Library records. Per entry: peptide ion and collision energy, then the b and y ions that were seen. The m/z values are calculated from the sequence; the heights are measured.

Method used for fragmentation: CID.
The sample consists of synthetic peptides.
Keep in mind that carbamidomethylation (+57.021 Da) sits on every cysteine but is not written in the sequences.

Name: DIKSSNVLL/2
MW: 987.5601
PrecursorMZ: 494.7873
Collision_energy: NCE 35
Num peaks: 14
229.118 7 b2+
245.186 16 y2+
344.254 2 y3+
357.213 4 b3+
372.698 10 b7++
429.240 100 b8++
437.274 6 y8++
458.297 2 y4+
531.277 2 b5+
632.361 4 y6+
645.320 4 b6+
744.389 66 b7+
760.456 14 y7+
857.473 26 b8+

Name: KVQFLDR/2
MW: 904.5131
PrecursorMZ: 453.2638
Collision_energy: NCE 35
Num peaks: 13
175.119 20 y1+
228.171 7 b2+
290.146 5 y2+
339.682 6 y5++
356.229 3 b3+
389.216 2 y6++
403.230 9 y3+
503.298 2 b4+
550.298 37 y4+
616.382 3 b5+
678.357 100 y5+
731.409 27 b6+
777.425 88 y6+

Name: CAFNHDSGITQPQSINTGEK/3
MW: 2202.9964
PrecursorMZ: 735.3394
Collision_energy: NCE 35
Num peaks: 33
333.177 2 y3+
374.695 1 y7++
434.225 4 y4+
445.167 1 b8++
487.251 90 y9++
493.186 3 b4+
501.709 10 b9++
548.267 11 y5+
551.280 13 y10++
552.232 17 b10++
601.804 13 y11++
616.262 43 b11++
661.352 8 y6+
664.788 3 b12++
686.857 1 y13++
728.817 2 b13++
745.272 1 b6+
748.384 15 y7+
772.333 4 b14++
828.875 2 b15++
832.304 1 b7+
876.442 8 y8+
885.897 3 b16++
889.326 4 b8+
913.437 2 y17++
936.421 3 b17++
973.495 100 y9+
1002.410 25 b9+
1029.453 5 b19++
1101.553 6 y10+
1103.458 7 b10+
1202.601 2 y11+
1231.516 26 b11+

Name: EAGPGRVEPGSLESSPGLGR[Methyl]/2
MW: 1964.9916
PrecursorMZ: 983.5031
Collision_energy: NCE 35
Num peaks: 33
416.262 2 y4+
513.314 10 y5+
568.284 5 b6+
585.809 1 y12++
600.346 3 y6+
640.318 2 b13++
667.352 7 b7+
687.378 24 y7+
777.915 13 y15++
796.395 40 b8+
804.387 1 b17++
806.426 2 y16++
816.421 5 y8+
854.952 6 y17++
883.463 14 y18++
893.448 1 b9+
918.982 100 y19++
929.505 4 y9+
950.469 5 b10+
1016.537 3 y10+
1037.501 2 b11+
1073.559 2 y11+
1150.585 6 b12+
1170.611 79 y12+
1279.628 22 b13+
1299.654 10 y13+
1366.660 5 b14+
1398.722 10 y14+
1453.692 11 b15+
1550.745 1 b16+
1607.766 2 b17+
1720.850 2 b18+
1777.871 8 b19+

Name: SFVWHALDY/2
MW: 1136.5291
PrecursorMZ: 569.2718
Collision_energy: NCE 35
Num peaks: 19
182.081 19 y1+
235.108 29 b2+
297.108 57 y2+
329.161 1 b5++
334.176 12 b3+
410.192 3 y3+
421.221 3 b7++
452.222 17 y7++
478.735 32 b8++
481.229 5 y4+
520.255 6 b4+
525.756 11 y8++
618.288 8 y5+
657.314 8 b5+
728.352 5 b6+
804.367 39 y6+
841.436 100 b7+
903.436 53 y7+
956.462 64 b8+